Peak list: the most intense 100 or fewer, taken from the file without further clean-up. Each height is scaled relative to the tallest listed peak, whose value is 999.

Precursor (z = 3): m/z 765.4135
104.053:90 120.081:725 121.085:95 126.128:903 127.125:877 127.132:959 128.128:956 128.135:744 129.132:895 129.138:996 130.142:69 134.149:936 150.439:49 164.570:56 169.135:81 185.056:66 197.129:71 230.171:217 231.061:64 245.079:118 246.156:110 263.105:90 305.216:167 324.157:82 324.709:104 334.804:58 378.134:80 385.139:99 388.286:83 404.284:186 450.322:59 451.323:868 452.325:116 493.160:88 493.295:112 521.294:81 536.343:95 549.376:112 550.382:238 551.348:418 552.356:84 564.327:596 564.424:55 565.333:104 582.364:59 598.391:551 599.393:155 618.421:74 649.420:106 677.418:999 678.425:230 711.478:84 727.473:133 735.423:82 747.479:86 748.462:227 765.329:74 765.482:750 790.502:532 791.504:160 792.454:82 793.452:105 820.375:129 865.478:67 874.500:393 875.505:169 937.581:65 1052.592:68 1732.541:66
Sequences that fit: {"(tmtpro)-STAIIFDDDEGDLFK(tmtpro)": 0.99}
Precursor error: +9.2 ppm | Bond coverage: 9 of 14 | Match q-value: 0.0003 | Source protein: WASH complex subunit 2 (Washc2, Q6PGL7) | Organism: Mus musculus | Observed mass: 2293.219 Da | Stretches of unproven order: S1-T2, D8-D12
Ion assignments: 677.418 b4, 129.138 tag reporter, 127.132 tag reporter, 128.128 tag reporter, 134.149 tag reporter, 126.128 tag reporter, 129.132 tag reporter, 127.125 tag reporter, 451.323 y1, 128.135 tag reporter, 120.081 imm F, 564.327 b3, 598.391 y2, 790.502 b5, 678.425 b4 isotope, 305.216 intact tag, 791.504 b5 isotope, 599.393 y2 isotope, 245.079 int(DE), 452.325 y1 isotope, 493.295 b2, 649.420 a4, 565.333 b3 isotope, 536.343 a3, 121.085 imm F isotope, 263.105 int(FD), 493.160 int(FDDD), 711.478 y3, 130.142 tag reporter, 1052.592 b7, 937.581 b6, 231.061 int(DD)

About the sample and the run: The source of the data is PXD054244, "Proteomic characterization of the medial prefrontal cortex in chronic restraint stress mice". The biological source of the sample is Mus musculus. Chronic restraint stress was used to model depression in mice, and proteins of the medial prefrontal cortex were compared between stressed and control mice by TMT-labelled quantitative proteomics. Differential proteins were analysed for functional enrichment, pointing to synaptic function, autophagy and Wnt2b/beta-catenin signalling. Experimental condition: material: medial prefrontal cortex. The digestion used trypsin. What were the spectra measured on? Orbitrap Fusion Lumos.